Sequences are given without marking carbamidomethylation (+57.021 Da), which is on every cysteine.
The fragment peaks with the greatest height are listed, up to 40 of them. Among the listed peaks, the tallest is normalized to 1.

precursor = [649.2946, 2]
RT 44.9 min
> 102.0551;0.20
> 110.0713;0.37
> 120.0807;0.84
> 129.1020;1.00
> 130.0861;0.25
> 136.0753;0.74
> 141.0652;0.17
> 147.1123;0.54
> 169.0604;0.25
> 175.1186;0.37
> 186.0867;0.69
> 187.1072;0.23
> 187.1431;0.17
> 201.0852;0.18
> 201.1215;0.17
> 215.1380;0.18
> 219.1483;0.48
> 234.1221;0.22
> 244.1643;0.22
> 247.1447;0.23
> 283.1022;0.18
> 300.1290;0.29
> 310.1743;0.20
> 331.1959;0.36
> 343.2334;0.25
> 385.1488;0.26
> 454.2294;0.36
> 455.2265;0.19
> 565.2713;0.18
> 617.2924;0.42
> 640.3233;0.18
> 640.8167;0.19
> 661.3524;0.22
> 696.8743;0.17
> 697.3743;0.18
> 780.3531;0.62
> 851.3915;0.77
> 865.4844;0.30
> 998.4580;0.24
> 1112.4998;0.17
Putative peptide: ANNFAYYGSYK, 0.99
Elemental formula: C61H80N14O18
Precursor mass error: -2.2 ppm
Intensity explained: 57%
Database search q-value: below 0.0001
Peaks accounted for: 120.08 imm. F; 129.10 y1-H2O+; 130.09 y1-NH3+; 136.08 imm. Y; 147.11 y1+; 169.06 b2-NH3+; 186.09 b2+; 283.10 b3-NH3+; 300.13 b3+; 310.17 y2+; 454.23 y4+; 617.29 y5+; 780.35 y6+; 851.39 y7+; 998.46 y8+; 1112.50 y9+

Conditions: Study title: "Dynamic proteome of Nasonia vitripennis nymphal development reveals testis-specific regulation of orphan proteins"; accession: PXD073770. The sample comes from Nasonia vitripennis. Cleavage enzyme: trypsin. Spectra were acquired on Q Exactive HF.